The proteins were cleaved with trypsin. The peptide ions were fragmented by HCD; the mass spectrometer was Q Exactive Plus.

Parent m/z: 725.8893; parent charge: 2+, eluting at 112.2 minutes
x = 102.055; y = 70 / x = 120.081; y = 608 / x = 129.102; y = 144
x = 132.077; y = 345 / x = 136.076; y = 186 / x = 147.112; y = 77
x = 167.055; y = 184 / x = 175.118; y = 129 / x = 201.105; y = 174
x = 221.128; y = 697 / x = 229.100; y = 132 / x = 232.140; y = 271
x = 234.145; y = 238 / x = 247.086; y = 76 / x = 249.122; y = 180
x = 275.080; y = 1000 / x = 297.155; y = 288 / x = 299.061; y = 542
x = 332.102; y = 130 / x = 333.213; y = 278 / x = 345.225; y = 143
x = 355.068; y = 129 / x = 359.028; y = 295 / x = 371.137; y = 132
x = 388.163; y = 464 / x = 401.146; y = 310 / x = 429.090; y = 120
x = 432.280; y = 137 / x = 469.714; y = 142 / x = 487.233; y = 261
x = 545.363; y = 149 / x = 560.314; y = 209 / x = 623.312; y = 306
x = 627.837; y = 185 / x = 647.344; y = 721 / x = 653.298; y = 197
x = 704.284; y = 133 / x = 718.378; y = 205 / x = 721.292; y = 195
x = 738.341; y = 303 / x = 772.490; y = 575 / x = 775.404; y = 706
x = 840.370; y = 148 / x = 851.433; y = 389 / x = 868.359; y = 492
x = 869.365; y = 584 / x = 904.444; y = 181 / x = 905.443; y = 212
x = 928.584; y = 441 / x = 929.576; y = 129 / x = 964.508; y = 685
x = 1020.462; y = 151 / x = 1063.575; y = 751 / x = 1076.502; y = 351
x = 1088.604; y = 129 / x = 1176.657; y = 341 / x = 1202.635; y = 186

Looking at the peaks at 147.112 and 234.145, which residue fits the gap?
Between the peaks lies a gap of 87.033, matching serine (S), for which the residue mass is 87.032.

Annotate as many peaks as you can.
120.081 -> immonium F; 129.102 -> y1-H2O; 147.112 -> y1; 221.128 -> a2; 234.145 -> y2; 249.122 -> b2; 332.102 -> internal NC(cam)G; 333.213 -> y3; 432.280 -> y4; 545.363 -> y5; 772.490 -> y8; 928.584 -> y10; 1088.604 -> y11

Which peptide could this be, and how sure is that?
1. TFNC(cam)GVGAVLVVSK, very high, 99%
Probably co-isolated: YDHGTFFPMGDEGASSQIGR, charge 3, m/z 724.65; its peaks: 175.118 -> y1; 232.140 -> y2; 345.225 -> y3; 560.314 -> y5; 647.344 -> y6; 718.378 -> y7; 721.292 -> b6; 775.404 -> y8; 868.359 -> b7; 904.444 -> y9